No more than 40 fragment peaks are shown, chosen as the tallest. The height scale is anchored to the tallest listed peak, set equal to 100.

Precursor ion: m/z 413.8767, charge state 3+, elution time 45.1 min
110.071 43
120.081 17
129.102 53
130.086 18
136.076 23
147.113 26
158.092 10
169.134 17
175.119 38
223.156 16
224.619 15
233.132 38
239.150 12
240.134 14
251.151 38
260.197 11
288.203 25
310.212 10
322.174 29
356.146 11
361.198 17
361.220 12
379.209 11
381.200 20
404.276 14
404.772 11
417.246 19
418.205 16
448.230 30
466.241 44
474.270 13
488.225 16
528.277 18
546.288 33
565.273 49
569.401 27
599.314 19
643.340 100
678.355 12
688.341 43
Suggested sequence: HLQSMPEEIR
Chance of being right: 99%
Modified residues: none; Chemical formula: C52H86N16O17S; Calculated monoisotopic mass: 1238.6078 Da; Share of listed intensity explained: 50%; Cleavages seen: 8 of 9; Taxon: Dehalobacter restrictus; Measured neutral mass: 1238.608 Da; Order taken from the database: H1-L2
Peak assignments: Imm-H = 110.071; y1-NH3 = 158.092; y1 = 175.119; a2 = 223.156; b4-H2O(2+) = 224.619; b2 = 251.151; y2 = 288.203; y5(2+) = 322.174; internal PEE = 356.146; b3-H2O = 361.198; b3 = 379.209; y3 = 417.246; b4-H2O = 448.230; b4 = 466.241; y4-H2O = 528.277; y4 = 546.288; y5 = 643.340

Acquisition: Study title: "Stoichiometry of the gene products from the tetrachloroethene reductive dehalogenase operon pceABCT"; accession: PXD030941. Species of origin: Dehalobacter restrictus. Digestion was done with trypsin. The instrument was Orbitrap Exploris 480, and the fragmentation method was HCD.